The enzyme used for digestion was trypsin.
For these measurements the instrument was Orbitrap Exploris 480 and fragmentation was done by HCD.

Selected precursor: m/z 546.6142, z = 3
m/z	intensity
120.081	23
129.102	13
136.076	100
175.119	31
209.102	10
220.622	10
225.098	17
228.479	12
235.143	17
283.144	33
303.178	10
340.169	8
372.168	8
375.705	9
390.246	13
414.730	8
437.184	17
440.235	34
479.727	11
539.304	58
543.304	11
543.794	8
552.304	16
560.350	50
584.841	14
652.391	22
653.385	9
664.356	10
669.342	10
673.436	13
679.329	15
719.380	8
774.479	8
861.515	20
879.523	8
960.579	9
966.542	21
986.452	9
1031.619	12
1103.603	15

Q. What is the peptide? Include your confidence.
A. YFSHHSNLIVHQR
ID confidence: confident
Could also be: n/a

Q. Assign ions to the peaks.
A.
136.076 imm Y
539.304 y4
440.235 y3
283.144 a2
175.119 y1
120.081 imm F
652.391 y5
966.542 y8
225.098 SH internal
437.184 b7^2+
552.304 y9^2+
1103.603 y9
543.304 y9-H2O^2+
664.356 y11^2+
303.178 y2
220.622 y3^2+
986.452 b8
543.794 y9-NH3^2+
372.168 FSH internal
879.523 y7

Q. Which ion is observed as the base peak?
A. The identity of the m/z 136.076 peak is imm Y: the immonium ion of tyrosine.

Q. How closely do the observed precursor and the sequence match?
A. Against the calculated m/z of 546.6147, the error is -0.9 ppm.

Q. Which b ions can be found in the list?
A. b7 and b8.

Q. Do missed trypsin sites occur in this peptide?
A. Missed sites: 0.